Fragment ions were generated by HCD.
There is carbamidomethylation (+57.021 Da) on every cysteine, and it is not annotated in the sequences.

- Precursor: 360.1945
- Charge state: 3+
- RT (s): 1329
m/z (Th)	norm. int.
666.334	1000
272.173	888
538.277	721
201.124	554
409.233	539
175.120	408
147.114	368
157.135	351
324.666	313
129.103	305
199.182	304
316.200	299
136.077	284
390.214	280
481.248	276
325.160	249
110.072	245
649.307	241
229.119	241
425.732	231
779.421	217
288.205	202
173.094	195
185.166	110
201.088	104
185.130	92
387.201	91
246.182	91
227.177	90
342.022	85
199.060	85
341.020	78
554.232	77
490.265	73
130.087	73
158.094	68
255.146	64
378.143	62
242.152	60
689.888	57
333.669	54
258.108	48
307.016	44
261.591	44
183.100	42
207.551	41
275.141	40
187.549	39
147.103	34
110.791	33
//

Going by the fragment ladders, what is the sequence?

The precursor appears at m/z 360.1945 with charge 3+; its neutral mass is 1077.562 Da.

From a start of water plus a proton (19.018), the y ions read from the C-terminal end:
y1 175.120: +156.102 = R
y2 272.173: +97.053 = P
y3 409.233: +137.060 = H
y4 538.277: +129.044 = E
y5 666.334: +128.057 = Q
y6 779.421: +113.087 = L/I
Beyond the last y ion, up to the whole peptide (MH+): 299.15 = possibly L/I + W

Reading, N- to C-terminus: [299.15 Da]LQEHPR (unresolved stretches are given as masses). L is written for L/I.

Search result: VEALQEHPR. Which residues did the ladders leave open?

299.15 = VEA (calculated 299.148)
Whole peptide: calculated 1077.557 Da, measured 1077.562.

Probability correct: 99%
Interpreted peaks: 110.072 Imm-H | 157.135 AL-CO internal | 158.094 y_1-NH3 | 173.094 EA-CO internal | 175.120 y_1 | 185.130 AL internal | 201.088 EA internal | 201.124 a_2 | 229.119 b_2 | 242.152 LQ internal | 255.146 y_2-NH3 | 258.108 QE internal | 272.173 y_2 | 324.666 y_5-H2O 2+ | 325.160 y_5-NH3 2+ | 333.669 y_5 2+ | 390.214 y_6 2+ | 409.233 y_3 | 425.732 y_7 2+ | 481.248 y_8-H2O 2+ | 538.277 y_4 | 649.307 y_5-NH3 | 666.334 y_5 | 779.421 y_6